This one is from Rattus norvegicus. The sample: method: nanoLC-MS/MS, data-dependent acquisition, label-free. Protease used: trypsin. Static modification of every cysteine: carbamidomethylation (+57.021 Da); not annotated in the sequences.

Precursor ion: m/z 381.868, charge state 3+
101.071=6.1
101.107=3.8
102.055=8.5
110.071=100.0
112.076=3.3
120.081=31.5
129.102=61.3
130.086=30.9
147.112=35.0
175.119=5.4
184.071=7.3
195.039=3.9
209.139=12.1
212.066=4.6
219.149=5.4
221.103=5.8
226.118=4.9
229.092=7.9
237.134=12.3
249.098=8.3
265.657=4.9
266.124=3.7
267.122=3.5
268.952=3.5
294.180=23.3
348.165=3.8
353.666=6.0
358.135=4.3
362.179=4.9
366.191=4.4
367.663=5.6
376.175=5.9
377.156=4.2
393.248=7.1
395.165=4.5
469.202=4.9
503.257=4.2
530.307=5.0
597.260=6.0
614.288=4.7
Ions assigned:
147.112 → y1
294.180 → y2
393.248 → y3
530.307 → y4
265.657 → y4^2
614.288 → b5
376.175 → b6^2
129.102 → y1-H2O
130.086 → y1-NH3
226.118 → b2-NH3
469.202 → b4-NH3
597.260 → b5-NH3
367.663 → b6-NH3^2
101.107 → a1
209.139 → internal-HV-CO
229.092 → internal-NN
237.134 → internal-HV
266.124 → internal-QH
358.135 → internal-NNE
377.156 → internal-EQH-H2O
395.165 → internal-EQH
101.071 → immonium Q
102.055 → immonium E
110.071 → immonium H
120.081 → immonium F
Putative IDs:
- KNNEQHVFK (0.99)
Calculated mass: 1142.5833 Da | Observed mass: 1142.582 Da